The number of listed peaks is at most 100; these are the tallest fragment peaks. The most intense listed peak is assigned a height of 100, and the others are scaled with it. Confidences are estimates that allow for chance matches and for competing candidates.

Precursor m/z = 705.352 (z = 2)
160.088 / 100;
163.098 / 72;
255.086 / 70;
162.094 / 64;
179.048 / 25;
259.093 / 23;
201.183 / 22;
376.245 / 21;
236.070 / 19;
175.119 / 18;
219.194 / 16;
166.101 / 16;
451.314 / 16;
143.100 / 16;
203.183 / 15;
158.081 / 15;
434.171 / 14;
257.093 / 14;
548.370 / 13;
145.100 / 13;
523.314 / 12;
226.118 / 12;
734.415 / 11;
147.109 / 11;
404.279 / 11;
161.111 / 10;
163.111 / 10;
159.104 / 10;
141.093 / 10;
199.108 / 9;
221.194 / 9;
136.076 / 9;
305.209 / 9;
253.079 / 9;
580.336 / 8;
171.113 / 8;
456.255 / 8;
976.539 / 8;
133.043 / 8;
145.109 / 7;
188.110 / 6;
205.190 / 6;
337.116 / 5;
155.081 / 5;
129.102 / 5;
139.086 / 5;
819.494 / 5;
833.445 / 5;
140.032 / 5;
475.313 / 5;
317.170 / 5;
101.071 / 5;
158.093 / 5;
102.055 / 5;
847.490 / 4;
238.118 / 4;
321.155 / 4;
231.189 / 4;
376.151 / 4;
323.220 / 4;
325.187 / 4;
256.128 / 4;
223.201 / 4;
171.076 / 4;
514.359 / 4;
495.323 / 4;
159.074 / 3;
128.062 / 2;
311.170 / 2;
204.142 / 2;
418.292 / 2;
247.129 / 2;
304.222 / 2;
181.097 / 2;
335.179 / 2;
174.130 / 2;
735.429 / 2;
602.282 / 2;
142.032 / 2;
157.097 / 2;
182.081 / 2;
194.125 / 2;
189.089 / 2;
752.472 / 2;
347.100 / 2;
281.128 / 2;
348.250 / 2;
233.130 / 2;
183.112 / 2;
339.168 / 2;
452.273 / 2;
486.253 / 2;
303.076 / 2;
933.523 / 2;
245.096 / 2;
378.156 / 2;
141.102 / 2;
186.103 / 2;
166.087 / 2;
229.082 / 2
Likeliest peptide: [iTRAQ8plex]-AFGPGLEPTGC[Carbamidomethyl]
Probability correct: 90%
Modified residues: an iTRAQ 8-plex tag on the N-terminus and carbamidomethylation on C11
Formula: C55[13C]7H96N15[15N]O19S
Theoretical neutral mass: 1408.6964 Da
Protein match: Filamin-C (FLNC, Q14315)
Species: Homo sapiens
Explained peaks: imm E at 102.055, imm C(cam) at 133.043, y1 at 179.048, y2 at 236.070, cleaved tag at 305.209, y3 at 337.116, a1 at 348.250, b1 at 376.245, y4 at 434.171, a2 at 495.323, b2 at 523.314, b3 at 580.336, b5 at 734.415, b6 at 847.490, b7 at 976.539

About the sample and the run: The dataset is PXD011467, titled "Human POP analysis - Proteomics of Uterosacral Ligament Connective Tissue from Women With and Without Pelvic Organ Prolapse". The sample derives from Homo sapiens. Conditions of this sample: material: uterosacral ligament connective tissue. Proteins were digested with trypsin. Analysis was carried out on Q Exactive.